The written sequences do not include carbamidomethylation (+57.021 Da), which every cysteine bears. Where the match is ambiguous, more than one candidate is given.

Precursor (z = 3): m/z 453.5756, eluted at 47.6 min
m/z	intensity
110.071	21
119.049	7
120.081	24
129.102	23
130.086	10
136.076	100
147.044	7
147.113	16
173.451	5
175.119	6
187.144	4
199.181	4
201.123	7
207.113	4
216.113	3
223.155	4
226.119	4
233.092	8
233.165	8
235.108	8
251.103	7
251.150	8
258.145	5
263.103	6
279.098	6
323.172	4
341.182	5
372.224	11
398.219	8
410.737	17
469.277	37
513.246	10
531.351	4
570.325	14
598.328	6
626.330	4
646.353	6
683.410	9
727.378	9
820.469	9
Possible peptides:
1. YDFIHITPPQK | 99%
Elemental formula: C65H95N15O17
Precursor error: +1.4 ppm
Matched intensity: 80%
Measured neutral mass: 1357.705 Da
Annotation:
110.071 immonium H
120.081 immonium F
129.102 y1-H2O
130.086 y1-NH3
136.076 immonium Y
147.113 y1
223.155 internal IH-CO
226.119 internal PQ
235.108 internal DF-CO
251.103 a2
251.150 internal IH
258.145 y2-NH3
263.103 internal DF
279.098 b2
323.172 internal PPQ
372.224 y3
398.219 internal FIH
410.737 y7²⁺
469.277 y4
513.246 internal DFIH
570.325 y5
598.328 y10²⁺
683.410 y6
820.469 y7

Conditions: The study covers Sulfurospirillum multivorans and Sulfurospirillum cavolei NBRC 109482. Experimental condition: material: cells; extract: crude extract, short SDS gel cleanup. The protease used was trypsin. Recorded with HCD fragmentation (instrument: Orbitrap Fusion).